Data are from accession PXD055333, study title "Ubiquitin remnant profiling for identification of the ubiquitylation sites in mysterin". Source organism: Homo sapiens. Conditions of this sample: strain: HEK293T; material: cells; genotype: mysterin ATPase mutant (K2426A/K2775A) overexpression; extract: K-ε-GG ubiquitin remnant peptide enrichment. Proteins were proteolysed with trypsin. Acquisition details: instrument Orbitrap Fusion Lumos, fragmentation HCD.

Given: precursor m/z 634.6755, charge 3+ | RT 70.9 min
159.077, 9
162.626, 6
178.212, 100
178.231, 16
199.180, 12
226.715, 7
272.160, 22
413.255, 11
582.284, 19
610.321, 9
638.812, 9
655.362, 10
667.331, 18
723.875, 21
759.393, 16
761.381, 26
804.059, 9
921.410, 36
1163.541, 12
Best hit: SALLALGLK[GG]C[Carbamidomethyl]GGTLEER
Reliability: high, 99%
Alternative assignments: none in contention
Modified residues: a diglycine remnant of ubiquitin on K9 and carbamidomethylation on C10
Monoisotopic mass: 1901.0040 Da
Precursor mass error: +0.3 ppm
Share of listed intensity explained: 51%
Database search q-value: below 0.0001
Source protein: Splicing factor 3A subunit 3 (SF3A3, Q12874)
Labelled peaks: 921.410 (y8); 761.381 (y7); 272.160 (b3); 723.875 (y12 2+); 582.284 (y9 2+); 667.331 (y11 2+); 759.393 (y13 2+); 1163.541 (y9); 159.077 (b2); 638.812 (y10 2+)